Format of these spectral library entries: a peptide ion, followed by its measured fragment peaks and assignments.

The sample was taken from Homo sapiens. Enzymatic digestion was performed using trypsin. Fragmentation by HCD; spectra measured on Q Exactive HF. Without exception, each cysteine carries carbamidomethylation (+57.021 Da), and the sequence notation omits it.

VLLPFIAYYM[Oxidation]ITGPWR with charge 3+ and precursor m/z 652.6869
mz[136.076] = 44 (immonium Y)
mz[136.085] = 3
mz[159.092] = 3 (immonium W)
mz[169.133] = 3
mz[175.119] = 19 (y1)
mz[185.129] = 3 (int IA)
mz[185.165] = 65 (a2)
mz[207.112] = 4 (int AY-CO)
mz[211.144] = 4 (int LP)
mz[213.159] = 74 (b2)
mz[217.134] = 44 (int PF-CO)
mz[229.629] = 3 (y3^2+)
mz[230.080] = 12
mz[230.248] = 3
mz[233.133] = 3
mz[233.163] = 4 (int FI-CO)
mz[235.107] = 3 (int AY)
mz[245.128] = 62 (int PF)
mz[261.159] = 4 (int FI)
mz[299.139] = 4 (int YY-CO)
mz[311.107] = 5 (int YM[Oxidation])
mz[316.165] = 4
mz[327.133] = 3 (int YY)
mz[330.221] = 4
mz[332.196] = 4 (int FIA)
mz[358.213] = 40 (int LPF)
mz[401.252] = 4
mz[406.725] = 3
mz[429.246] = 24 (int PFIA)
mz[441.223] = 14 (y3-NH3)
mz[457.279] = 3
mz[458.253] = 19 (y3)
mz[459.250] = 4
mz[471.293] = 11 (int LLPF)
mz[474.169] = 4 (int YYM[Oxidation])
mz[498.246] = 9 (y4-NH3)
mz[515.273] = 64 (y4)
mz[528.316] = 3
mz[564.319] = 10
mz[570.362] = 9 (b5)
mz[592.313] = 23 (int PFIAY)
mz[599.297] = 4 (y5-NH3)
mz[616.319] = 100 (y5)
mz[642.409] = 3
mz[705.397] = 5
mz[729.402] = 53 (y6)
mz[739.365] = 4
mz[754.492] = 5 (b7)
mz[755.380] = 10 (int PFIAYY)
mz[812.441] = 30 (y7-CH4SO)
mz[869.455] = 5
mz[876.441] = 17 (y7)
mz[902.422] = 4
mz[975.500] = 36 (y8-CH4SO)
mz[1039.502] = 11 (y8)
mz[1138.558] = 27
mz[1202.569] = 9 (y9)
mz[1209.599] = 33 (y10-CH4SO)
mz[1210.623] = 19
mz[1211.602] = 9
mz[1273.602] = 19 (y10)
mz[1274.624] = 5
mz[1322.688] = 11 (y11-CH4SO)
mz[1387.667] = 4
Assignment confidence: 99%

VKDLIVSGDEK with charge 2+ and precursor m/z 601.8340
mz[84.045] = 3 (immonium E-H2O)
mz[84.081] = 28 (immonium K-NH3)
mz[86.097] = 65 (immonium L/I)
mz[102.055] = 4 (immonium E)
mz[110.072] = 5
mz[129.102] = 100 (y1-H2O)
mz[130.086] = 5 (y1-NH3)
mz[136.076] = 2
mz[147.113] = 7 (y1)
mz[173.128] = 3
mz[175.119] = 3
mz[183.149] = 3
mz[199.108] = 4
mz[199.180] = 47
mz[201.124] = 3
mz[211.144] = 2 (b2-NH3)
mz[215.139] = 7
mz[216.134] = 4
mz[226.118] = 4 (int VSG-H2O)
mz[227.103] = 5
mz[227.175] = 34
mz[228.171] = 9 (b2)
mz[229.118] = 6
mz[240.134] = 3
mz[243.134] = 7
mz[244.128] = 5 (int VSG)
mz[258.145] = 13 (y2-H2O)
mz[272.123] = 6
mz[276.155] = 12 (y2)
mz[315.658] = 3
mz[340.259] = 4
mz[342.202] = 9 (int DLI)
mz[343.198] = 9 (b3)
mz[356.219] = 2
mz[357.214] = 3 (int KDL)
mz[359.156] = 2 (int VSGD)
mz[369.177] = 18
mz[385.208] = 7
mz[389.129] = 2 (int SGDE)
mz[391.182] = 3 (y3)
mz[404.214] = 3
mz[415.182] = 12
mz[441.271] = 2 (int DLIV)
mz[448.203] = 6 (y4)
mz[456.283] = 4 (b4)
mz[498.292] = 2
mz[535.236] = 19 (y5)
mz[541.369] = 2 (a5)
mz[552.301] = 10 (y10^2+)
mz[569.369] = 3 (b5)
mz[594.288] = 2
mz[612.298] = 11
mz[630.308] = 23
mz[634.303] = 21 (y6)
mz[723.330] = 3
mz[741.338] = 4
mz[747.387] = 12 (y7)
mz[759.352] = 5
mz[854.425] = 6
mz[860.472] = 9 (y8)
mz[872.435] = 15
mz[938.536] = 2
mz[975.498] = 24 (y9)
mz[985.516] = 4
Assignment confidence: 99%